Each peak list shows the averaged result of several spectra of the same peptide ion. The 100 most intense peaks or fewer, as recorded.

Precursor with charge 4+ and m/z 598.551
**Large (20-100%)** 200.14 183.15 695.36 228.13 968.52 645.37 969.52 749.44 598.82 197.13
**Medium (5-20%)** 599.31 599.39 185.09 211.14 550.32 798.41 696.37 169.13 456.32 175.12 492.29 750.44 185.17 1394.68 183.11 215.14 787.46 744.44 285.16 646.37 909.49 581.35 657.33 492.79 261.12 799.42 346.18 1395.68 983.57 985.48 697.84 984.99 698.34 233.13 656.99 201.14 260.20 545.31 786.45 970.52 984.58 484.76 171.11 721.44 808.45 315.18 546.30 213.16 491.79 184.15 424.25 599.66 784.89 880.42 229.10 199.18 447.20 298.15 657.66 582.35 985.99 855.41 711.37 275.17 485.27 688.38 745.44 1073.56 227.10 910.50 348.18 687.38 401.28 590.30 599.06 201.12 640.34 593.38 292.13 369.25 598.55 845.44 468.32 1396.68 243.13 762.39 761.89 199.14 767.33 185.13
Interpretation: PIPDPYWKPGDSMDAQHPVLK
Est. probability: 98%
Modifications: none | Elemental formula: C110H163N27O31S | Theoretical neutral mass: 2390.1729 Da | Cleavages seen: 8 of 20 | From protein: DNA translocase FtsK (ftsK, P46889) | Location: 1091-1111 | Species: Escherichia coli | Order not fixed by the main ion series: P1-I2, P3-D4, P5-W7, P9-A15, P18-V19, L20-K21
Fragment matches:
a2	183.15
a2 iso1	184.15
b2	211.14
y2	260.20
int. PYW	447.20
y4	456.32
y5	593.38
p^4	598.55
y17^3	656.99
y17^3 iso1	657.33
y17^3 iso2	657.66
y13^2	697.84
y13^2 iso1	698.34
y6	721.44
y14^2	761.89
y14^2 iso1	762.39
y17^2	984.99
y17^2 iso1	985.48
y17^2 iso2	985.99
y13	1394.68
y13 iso1	1395.68
y13 iso2	1396.68

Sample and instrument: The sample derives from Escherichia coli. MS/MS fragmentation: HCD.